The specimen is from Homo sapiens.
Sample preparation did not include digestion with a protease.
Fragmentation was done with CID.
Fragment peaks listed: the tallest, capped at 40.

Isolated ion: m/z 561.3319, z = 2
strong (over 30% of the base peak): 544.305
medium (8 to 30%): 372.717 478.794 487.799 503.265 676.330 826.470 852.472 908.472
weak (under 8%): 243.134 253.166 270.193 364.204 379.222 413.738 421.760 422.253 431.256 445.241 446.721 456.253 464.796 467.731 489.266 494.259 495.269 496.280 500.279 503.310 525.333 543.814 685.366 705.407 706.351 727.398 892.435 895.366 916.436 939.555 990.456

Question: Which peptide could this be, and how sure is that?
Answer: LRFNGRVLF (0.99)

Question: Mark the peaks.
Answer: 253.17 -> b2-NH3+, 270.19 -> b2+, 364.20 -> b6-NH3++, 372.72 -> b6++, 413.74 -> b7-NH3++, 422.25 -> b7++, 478.79 -> b8++, 496.28 -> y8-NH3++, 705.41 -> y6+, 727.40 -> b6-NH3+, 826.47 -> b7-NH3+, 852.47 -> y7+, 939.56 -> b8-NH3+

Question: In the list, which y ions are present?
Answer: y6 and y7.

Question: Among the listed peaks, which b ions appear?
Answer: b2, b6, b7 and b8.

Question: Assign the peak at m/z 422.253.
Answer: It is b7++ at m/z 422.253: the first 7 residues (LRFNGRV), charge 2+.